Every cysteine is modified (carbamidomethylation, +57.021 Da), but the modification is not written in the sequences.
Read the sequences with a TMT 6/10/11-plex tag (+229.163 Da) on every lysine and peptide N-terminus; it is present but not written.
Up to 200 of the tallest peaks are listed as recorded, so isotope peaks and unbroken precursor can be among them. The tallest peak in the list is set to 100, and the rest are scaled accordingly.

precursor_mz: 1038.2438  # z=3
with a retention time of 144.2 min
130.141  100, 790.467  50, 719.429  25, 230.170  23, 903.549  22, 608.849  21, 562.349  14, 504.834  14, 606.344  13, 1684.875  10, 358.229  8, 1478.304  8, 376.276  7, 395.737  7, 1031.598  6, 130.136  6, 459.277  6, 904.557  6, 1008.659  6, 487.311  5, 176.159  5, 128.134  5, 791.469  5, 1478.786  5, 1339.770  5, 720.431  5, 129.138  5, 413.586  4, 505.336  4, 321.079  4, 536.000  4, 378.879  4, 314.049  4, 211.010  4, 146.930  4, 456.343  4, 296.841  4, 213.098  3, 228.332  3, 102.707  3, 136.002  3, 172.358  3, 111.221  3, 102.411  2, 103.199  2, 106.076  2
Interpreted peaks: 376.276 y1; 1008.659 y4; 504.834 y4²⁺; 562.349 y5²⁺; 1339.770 y7; 1684.875 y10; 358.229 b1; 459.277 b2; 606.344 b3; 719.429 b4; 790.467 b5; 903.549 b6; 487.311 y2-NH3; 505.336 internal-FK; 230.170 cleaved tag; 128.134 reporter; 129.138 reporter; 130.136 reporter; 130.141 reporter; 720.431 b4 M+1; 791.469 b5 M+1; 904.557 b6 M+1
Candidate peptides:
1. QTFLALQNAVLSEETDDFKQK (prob. 99%)
Elemental formula: C131[13C]12H229N30[15N]3O43
Bonds covered: 11 of 20
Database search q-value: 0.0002
Protein match: Secreted phosphoprotein 1 (SPP1, A0ABI7YLQ3)
Protein positions: 52-72
Taxon: Felis catus
Order not shown by the fragments: Q7-L11, S12-E14, T15-D16, F18-Q20

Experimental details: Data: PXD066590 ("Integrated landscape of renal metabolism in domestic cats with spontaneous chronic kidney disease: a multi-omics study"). The sample material stems from Felis catus. Experimental condition: material: kidney medulla. The digestion used trypsin. Measured on Orbitrap Fusion Lumos.